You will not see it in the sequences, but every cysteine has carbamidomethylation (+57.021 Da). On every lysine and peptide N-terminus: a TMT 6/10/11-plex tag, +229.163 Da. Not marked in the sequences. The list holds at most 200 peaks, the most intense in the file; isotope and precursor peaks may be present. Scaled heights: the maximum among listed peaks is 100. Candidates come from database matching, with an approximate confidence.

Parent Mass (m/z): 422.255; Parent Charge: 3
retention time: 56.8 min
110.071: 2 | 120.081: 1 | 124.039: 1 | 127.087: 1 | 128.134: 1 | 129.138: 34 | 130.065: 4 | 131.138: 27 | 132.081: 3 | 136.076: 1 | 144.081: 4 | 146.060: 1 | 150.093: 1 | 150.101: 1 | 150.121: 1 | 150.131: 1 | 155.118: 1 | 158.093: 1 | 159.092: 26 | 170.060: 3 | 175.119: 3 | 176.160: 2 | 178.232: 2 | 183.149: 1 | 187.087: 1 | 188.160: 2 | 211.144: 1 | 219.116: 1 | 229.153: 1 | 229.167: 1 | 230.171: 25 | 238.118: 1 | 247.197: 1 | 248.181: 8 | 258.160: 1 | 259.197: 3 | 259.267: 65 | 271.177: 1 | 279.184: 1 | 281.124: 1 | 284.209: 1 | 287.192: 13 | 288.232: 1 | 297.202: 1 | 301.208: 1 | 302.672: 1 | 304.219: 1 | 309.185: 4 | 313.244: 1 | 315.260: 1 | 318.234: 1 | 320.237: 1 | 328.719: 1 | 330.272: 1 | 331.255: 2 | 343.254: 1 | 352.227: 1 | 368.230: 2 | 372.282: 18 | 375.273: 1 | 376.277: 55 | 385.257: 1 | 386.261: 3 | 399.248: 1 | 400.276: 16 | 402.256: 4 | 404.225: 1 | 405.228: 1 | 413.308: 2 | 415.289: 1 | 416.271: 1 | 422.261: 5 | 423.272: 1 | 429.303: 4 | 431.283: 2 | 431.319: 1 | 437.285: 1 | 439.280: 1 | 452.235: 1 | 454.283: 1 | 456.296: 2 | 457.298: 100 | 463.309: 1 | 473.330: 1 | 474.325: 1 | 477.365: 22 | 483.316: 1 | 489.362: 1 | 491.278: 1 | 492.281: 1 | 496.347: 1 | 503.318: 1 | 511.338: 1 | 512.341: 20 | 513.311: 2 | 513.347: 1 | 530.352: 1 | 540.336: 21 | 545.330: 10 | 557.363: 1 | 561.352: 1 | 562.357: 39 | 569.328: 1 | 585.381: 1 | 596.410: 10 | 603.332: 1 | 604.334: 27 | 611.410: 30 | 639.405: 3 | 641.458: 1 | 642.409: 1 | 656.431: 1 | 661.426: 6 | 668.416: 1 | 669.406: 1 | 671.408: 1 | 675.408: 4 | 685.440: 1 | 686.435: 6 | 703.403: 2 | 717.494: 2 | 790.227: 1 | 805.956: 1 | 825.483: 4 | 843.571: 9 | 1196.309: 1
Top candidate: GIGM[+15.9949]VWK (confidence 0.99)
PTMs: oxidation on M4
Monoisotopic mass: 1263.7415 Da
Bond coverage: 6 of 6
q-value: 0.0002
Source protein: Putative NAD(P)H nitroreductase YfhC (yfhC, O31571)
Protein positions: 138-144
Organism: Bacillus subtilis
Order not shown by the fragments: none
Assignments: 376.277 -> y(1), 562.357 -> y(2), 661.426 -> y(3), 287.192 -> b(1), 400.276 -> b(2), 457.298 -> b(3), 604.334 -> b(4), 703.403 -> b(5), 545.330 -> y(2)-NH3, 540.336 -> b(4)-CH4SO, 639.405 -> b(5)-CH4SO, 825.483 -> b(6)-CH4SO, 259.197 -> a(1), 372.282 -> a(2), 429.303 -> a(3), 675.408 -> a(5), 159.092 -> Imm-W, 230.171 -> whole tag, 128.134 -> tag reporter, 129.138 -> tag reporter, 131.138 -> tag reporter

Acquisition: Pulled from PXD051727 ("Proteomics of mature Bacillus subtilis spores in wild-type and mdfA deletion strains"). The origin of the sample is Bacillus subtilis PY79. enzyme=trypsin. For these measurements the instrument was Orbitrap Fusion.